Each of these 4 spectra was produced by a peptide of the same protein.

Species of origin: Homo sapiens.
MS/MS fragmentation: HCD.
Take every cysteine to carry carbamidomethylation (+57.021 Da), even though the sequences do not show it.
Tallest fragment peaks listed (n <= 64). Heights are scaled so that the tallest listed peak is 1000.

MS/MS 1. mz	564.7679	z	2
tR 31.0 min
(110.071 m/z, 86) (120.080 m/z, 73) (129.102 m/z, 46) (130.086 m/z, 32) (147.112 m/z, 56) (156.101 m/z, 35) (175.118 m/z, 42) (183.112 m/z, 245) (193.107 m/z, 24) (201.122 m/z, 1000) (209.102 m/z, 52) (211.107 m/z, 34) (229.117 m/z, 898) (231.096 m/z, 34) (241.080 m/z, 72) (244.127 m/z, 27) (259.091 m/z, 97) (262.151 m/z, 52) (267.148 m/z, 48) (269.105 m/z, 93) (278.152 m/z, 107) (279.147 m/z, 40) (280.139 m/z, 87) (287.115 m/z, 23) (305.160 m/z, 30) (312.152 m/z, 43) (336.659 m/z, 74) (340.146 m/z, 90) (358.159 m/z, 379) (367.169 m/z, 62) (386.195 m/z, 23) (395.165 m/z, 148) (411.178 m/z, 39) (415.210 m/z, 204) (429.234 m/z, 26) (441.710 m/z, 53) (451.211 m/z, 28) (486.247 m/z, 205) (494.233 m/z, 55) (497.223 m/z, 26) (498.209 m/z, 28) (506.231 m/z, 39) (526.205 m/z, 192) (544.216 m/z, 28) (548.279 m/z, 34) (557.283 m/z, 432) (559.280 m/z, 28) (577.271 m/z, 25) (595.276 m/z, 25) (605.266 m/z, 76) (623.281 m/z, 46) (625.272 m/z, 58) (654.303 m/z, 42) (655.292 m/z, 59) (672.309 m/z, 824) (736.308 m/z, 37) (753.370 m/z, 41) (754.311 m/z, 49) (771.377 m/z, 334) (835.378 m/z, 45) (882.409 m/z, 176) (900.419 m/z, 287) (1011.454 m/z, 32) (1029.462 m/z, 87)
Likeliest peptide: VEEVN(deam)AAHMK
Probability correct: 99%
Peak identities:
* 201.122 = a2
* 229.117 = b2
* 672.309 = y6
* 557.283 = y5
* 358.159 = b3
* 771.377 = y7
* 900.419 = y8
* 486.247 = y4
* 415.210 = y3
* 882.409 = y8-H2O
* 395.165 = internal N(deam)AAH
* 278.152 = y2
* 259.091 = internal EE
* 269.105 = internal HM
* 340.146 = b3-H2O
* 1029.462 = y9
* 280.139 = internal AAH
* 110.071 = H immonium
* 336.659 = y6++
* 241.080 = internal EE-H2O
* 147.112 = y1
* 441.710 = y8-H2O++
* 209.102 = internal AH
* 129.102 = y1-H2O
* 279.147 = y5++
* 411.178 = internal AAHM
* 506.231 = y9-H2O++
* 231.096 = internal EE-CO
* 211.107 = b2-H2O
* 1011.454 = y9-H2O
* 130.086 = y1-NH3
* 386.195 = y7++

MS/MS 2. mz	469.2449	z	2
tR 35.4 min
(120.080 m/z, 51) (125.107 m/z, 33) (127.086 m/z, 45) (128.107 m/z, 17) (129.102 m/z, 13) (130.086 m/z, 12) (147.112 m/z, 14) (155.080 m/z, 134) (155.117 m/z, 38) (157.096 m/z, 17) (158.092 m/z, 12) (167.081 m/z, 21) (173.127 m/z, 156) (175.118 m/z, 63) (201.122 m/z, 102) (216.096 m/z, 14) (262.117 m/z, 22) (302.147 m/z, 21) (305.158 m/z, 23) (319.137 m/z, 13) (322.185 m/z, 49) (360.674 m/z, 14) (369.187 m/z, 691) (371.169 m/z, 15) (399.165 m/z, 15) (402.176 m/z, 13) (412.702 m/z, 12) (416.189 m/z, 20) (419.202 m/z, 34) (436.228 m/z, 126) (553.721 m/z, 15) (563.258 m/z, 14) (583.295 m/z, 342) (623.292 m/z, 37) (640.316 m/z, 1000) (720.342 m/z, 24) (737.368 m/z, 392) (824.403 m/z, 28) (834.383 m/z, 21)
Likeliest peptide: LSPGFNFR
Probability correct: 99%
Peak identities:
* 640.316 = y5
* 369.187 = y6++
* 737.368 = y6
* 583.295 = y4
* 173.127 = a2
* 155.080 = internal PG
* 436.228 = y3
* 201.122 = b2
* 175.118 = y1
* 120.080 = F immonium
* 322.185 = y2
* 127.086 = internal PG-CO
* 623.292 = y5-NH3
* 419.202 = y3-NH3
* 824.403 = y7
* 720.342 = y6-NH3
* 305.158 = y2-NH3
* 262.117 = internal FN
* 302.147 = internal PGF
* 416.189 = internal PGFN
* 360.674 = y6-NH3++
* 563.258 = internal PGFNF
* 319.137 = internal GFN
* 412.702 = y7++
* 158.092 = y1-NH3

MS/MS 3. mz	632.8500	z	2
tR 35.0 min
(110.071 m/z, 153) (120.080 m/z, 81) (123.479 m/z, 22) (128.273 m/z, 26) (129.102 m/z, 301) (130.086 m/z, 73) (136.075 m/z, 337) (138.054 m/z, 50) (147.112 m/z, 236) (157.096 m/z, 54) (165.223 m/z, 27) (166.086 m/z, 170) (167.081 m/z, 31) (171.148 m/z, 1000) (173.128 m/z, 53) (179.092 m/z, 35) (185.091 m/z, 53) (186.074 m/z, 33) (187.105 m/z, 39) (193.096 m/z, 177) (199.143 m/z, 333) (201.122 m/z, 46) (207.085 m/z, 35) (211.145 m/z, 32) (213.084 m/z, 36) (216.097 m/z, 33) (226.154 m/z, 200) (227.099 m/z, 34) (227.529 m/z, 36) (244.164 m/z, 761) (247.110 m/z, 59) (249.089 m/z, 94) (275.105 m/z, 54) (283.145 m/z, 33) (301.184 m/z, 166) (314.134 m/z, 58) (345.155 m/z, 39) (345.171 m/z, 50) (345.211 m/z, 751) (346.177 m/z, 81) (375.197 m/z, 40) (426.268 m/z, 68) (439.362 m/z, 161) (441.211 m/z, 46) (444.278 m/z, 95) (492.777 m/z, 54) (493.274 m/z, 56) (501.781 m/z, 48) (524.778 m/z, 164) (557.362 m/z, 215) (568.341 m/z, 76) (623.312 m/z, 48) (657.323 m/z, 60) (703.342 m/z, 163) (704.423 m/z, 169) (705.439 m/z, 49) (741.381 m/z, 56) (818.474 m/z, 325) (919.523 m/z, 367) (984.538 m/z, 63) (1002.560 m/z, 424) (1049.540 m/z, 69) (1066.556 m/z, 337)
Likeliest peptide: VVM(ox)TNFIVTPK
Probability correct: 99%
Peak identities:
* 171.148 = a2
* 244.164 = y2
* 345.211 = y3
* 1002.560 = y9-CH4SO
* 919.523 = y8
* 1066.556 = y9
* 199.143 = b2
* 818.474 = y7
* 129.102 = y1-H2O
* 147.112 = y1
* 557.362 = y5
* 226.154 = y2-H2O
* 704.423 = y6
* 524.778 = y9-H2O++
* 444.278 = y4
* 249.089 = internal M(ox)T
* 346.177 = b3
* 120.080 = F immonium
* 130.086 = y1-NH3
* 426.268 = y4-H2O
* 247.110 = internal VM(ox)
* 173.128 = internal VT-CO
* 201.122 = internal VT
* 375.197 = internal NFI
* 216.097 = internal TN

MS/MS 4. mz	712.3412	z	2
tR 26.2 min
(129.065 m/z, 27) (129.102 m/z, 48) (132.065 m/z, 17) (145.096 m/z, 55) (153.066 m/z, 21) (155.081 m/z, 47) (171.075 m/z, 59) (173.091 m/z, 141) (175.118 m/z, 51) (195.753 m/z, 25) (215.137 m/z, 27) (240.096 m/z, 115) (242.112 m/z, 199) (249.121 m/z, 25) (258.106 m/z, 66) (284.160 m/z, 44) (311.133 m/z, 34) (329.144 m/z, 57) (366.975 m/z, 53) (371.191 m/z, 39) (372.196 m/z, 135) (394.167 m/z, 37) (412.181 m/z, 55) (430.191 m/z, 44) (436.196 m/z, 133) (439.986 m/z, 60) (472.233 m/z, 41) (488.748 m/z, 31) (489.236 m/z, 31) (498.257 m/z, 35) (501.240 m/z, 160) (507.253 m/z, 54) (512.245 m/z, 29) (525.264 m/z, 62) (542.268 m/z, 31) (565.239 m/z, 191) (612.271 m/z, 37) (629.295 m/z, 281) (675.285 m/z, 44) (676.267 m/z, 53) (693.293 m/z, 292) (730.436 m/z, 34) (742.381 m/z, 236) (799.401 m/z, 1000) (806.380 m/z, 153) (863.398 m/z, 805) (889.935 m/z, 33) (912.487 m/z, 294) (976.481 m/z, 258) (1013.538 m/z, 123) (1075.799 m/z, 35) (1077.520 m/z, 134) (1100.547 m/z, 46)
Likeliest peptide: ATSSTLGLQENM(ox)R
Probability correct: 99%
Peak identities:
* 799.401 = y7-CH4SO
* 863.398 = y7
* 912.487 = y8-CH4SO
* 693.293 = y5
* 629.295 = y5-CH4SO
* 976.481 = y8
* 742.381 = y6-CH4SO
* 242.112 = b3-H2O
* 565.239 = y4
* 501.240 = y4-CH4SO
* 806.380 = y6
* 173.091 = b2
* 372.196 = y3-CH4SO
* 1077.520 = y9
* 436.196 = y3
* 1013.538 = y9-CH4SO
* 240.096 = internal QE-H2O
* 258.106 = internal QE
* 329.144 = b4-H2O
* 145.096 = a2
* 676.267 = y5-NH3
* 175.118 = y1
* 155.081 = b2-H2O
* 430.191 = b5-H2O
* 675.285 = y5-H2O
* 371.191 = internal LQE
* 488.748 = y8++
* 215.137 = internal TL

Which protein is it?
P2X purinoceptor 1 (P2RX1, P51575).

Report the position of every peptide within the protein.
VVMTNFIVTPK (101-111), VEEVNAAHMK (206-215), LSPGFNFR (285-292), ATSSTLGLQENMR (385-397).

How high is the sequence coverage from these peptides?
covered=42; length=399 residues; coverage=11%